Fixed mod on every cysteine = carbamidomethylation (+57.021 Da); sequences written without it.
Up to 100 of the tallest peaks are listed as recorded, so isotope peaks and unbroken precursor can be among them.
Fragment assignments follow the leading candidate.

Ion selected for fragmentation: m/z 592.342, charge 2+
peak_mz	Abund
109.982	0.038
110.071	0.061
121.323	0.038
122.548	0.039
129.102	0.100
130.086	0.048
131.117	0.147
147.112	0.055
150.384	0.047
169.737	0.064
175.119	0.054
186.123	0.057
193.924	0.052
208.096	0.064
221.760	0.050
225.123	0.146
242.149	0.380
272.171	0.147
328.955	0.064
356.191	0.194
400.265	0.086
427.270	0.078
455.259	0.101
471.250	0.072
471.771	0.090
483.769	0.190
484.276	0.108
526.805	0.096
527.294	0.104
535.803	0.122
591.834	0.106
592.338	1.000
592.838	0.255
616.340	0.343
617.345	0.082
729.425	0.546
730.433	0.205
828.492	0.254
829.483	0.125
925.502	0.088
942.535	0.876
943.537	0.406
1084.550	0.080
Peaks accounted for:
592.338 prec++
942.535 y8+
729.425 y6+
943.537 y8+ isotope
242.149 b2+
616.340 y5+
592.838 prec++ isotope
828.492 y7+
730.433 y6+ isotope
356.191 b3+
272.171 y2+
225.123 b2-NH3+
535.803 y9++
455.259 b4+
471.771 y8++
925.502 y8-NH3+
400.265 y3+
617.345 y5+ isotope
175.119 y1+
Proposed sequence: IQNVLSEKPR, 99%
Mods: none
Formula: C51H90N16O16
Calculated mass: 1182.6721 Da
Matched intensity: 74%
Bonds covered: 8 of 9
Source protein: Serum paraoxonase/lactonase 3 (PON3, Q15166)
Position in protein: 306-315
Protein's organism: Homo sapiens
Precursor neutral mass: 1182.669 Da
Stretches of unproven order: S6-E7

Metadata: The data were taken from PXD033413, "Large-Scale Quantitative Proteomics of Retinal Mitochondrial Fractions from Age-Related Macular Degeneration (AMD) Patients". The sample was sourced from Homo sapiens. Experimental condition: material: retinal pigment epithelium, organelle-enriched fraction; clinical group: no AMD (Minnesota Grading System stage 1). Digest: trypsin. MS/MS acquired on Orbitrap Fusion Lumos.